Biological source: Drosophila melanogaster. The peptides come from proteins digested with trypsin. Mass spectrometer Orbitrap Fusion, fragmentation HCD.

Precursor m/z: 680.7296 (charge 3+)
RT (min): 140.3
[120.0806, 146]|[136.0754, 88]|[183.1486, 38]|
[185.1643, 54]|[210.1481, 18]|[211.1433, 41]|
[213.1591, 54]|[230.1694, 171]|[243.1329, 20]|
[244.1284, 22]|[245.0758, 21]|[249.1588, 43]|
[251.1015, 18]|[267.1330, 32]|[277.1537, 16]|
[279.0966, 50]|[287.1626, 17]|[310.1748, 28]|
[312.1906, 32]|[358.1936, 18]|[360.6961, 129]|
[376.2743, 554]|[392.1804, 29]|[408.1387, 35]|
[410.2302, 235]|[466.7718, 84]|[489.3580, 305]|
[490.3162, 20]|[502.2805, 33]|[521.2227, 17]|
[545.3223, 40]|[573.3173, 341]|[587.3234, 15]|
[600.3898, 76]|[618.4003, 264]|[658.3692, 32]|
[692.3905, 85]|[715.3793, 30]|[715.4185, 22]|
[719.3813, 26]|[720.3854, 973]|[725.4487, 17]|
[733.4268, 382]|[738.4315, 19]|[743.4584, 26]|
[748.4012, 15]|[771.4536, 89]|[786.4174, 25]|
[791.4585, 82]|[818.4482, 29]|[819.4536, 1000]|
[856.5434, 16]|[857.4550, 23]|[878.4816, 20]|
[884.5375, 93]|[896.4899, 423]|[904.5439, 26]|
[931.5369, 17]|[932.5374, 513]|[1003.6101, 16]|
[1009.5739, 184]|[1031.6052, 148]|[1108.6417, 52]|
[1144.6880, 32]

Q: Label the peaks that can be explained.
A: 376.27 y(1), 489.36 y(2), 618.40 y(3), 733.43 y(4), 896.49 y(5), 1009.57 y(6), 1108.64 y(7), 502.28 b(4), 573.32 b(5), 720.39 b(6), 819.45 b(7), 932.54 b(8), 1031.61 b(9), 1144.69 b(10), 600.39 y(3)-H2O, 715.42 y(4)-H2O, 878.48 y(5)-H2O, 545.32 a(5), 692.39 a(6), 791.46 a(7), 904.54 a(8), 1003.61 a(9), 185.16 int. VL-CO, 213.16 int. VL, 243.13 int. EI, 245.08 int. DE, 249.16 int. LY-CO, 251.10 int. YD-CO, 277.15 int. LY, 279.10 int. YD, 392.18 int. LYD, 408.14 int. YDE, 521.22 int. LYDE, 120.08 Imm-F, 136.08 Imm-Y, 230.17 intact tag

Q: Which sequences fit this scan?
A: {"(tmt)-GTGGAFVLVLYDEIK(tmt)": 0.99}

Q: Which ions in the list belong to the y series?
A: y1, y2, y3, y4, y5, y6 and y7.

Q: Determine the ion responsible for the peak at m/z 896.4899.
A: m/z 896.4899 corresponds to y(5), i.e. the last 5 residues (YDEIK), charge 1+.

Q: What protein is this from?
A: ADP,ATP carrier protein (sesB, Q26365), residues 295 to 309.

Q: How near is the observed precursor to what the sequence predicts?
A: m/z calculated: 680.7309. Resulting error: -1.9 ppm.